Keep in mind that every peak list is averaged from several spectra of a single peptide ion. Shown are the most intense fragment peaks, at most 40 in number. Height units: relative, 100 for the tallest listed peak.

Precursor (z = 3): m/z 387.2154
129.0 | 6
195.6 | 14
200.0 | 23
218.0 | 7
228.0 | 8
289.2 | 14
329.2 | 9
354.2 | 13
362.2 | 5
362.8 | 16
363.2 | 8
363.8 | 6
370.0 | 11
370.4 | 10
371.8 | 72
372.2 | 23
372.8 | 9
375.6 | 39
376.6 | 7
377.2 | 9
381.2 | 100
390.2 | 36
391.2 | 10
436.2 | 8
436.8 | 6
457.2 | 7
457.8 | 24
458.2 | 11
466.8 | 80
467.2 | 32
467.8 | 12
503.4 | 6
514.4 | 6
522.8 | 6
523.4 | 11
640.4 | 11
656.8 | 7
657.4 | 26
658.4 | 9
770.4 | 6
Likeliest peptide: NLKEDGITAAK (almost certain, 99%)
Monoisotopic mass: 1158.6245 Da
Order taken from the database: K3-G6, A10-K11
Labelled peaks:
* 218.0 = y2
* 289.2 = y3
* 390.2 = y4
* 195.6 = y4(2+)
* 503.4 = y5
* 466.8 = y9(2+)
* 523.4 = y10(2+)
* 228.0 = b2
* 657.4 = b6
* 770.4 = b7
* 436.2 = b8(2+)
* 129.0 = y1-H2O
* 372.2 = y4-H2O
* 457.8 = y9-H2O(2+)
* 514.4 = y10-H2O(2+)
* 457.2 = a4
* 200.0 = a2 or y2-H2O
* 329.2 = b6(2+) or y7-H2O(2+)
* 381.2 = p-H2O(3+)
* 391.2 = y4 isotope
* 658.4 = b6 isotope

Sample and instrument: In terms of species, the sample is from Danio rerio. Fragmentation was carried out by CID. Expect fragment mass errors of up to 0.5 m/z.